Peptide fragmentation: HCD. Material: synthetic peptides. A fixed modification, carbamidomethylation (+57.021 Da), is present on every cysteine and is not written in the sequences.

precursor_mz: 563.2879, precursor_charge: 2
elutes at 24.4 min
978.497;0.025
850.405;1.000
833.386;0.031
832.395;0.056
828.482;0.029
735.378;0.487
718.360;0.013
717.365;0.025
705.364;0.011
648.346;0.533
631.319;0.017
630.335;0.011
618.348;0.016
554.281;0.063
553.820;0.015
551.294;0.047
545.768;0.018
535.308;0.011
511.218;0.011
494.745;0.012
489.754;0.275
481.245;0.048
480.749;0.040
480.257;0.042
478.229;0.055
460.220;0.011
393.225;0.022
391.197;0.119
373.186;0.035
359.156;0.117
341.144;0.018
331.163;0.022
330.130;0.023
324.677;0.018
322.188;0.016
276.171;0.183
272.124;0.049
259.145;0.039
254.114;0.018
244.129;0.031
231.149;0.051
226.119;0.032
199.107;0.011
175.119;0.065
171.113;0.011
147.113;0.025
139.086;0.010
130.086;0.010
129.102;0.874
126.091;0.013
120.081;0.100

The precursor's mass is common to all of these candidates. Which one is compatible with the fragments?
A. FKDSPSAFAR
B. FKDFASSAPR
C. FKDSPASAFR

Candidate C.

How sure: 99%
Fragment annotation: 120.081 = immonium F | 175.119 = y1 | 244.129 = int KD | 259.145 = b2-NH3 | 276.171 = b2 | 322.188 = y2 | 324.677 = y6++ | 331.163 = int KDS | 373.186 = b3-H2O | 391.197 = b3 | 393.225 = y3 | 460.220 = b4-H2O | 478.229 = b4 | 480.257 = y4 | 480.749 = y9-H2O++ | 481.245 = y9-NH3++ | 489.754 = y9++ | 551.294 = y5 | 554.281 = prec-H2O++ | 630.335 = y6-H2O | 631.319 = y6-NH3 | 648.346 = y6 | 717.365 = y7-H2O | 735.378 = y7 | 832.395 = y8-H2O | 833.386 = y8-NH3 | 850.405 = y8 | 978.497 = y9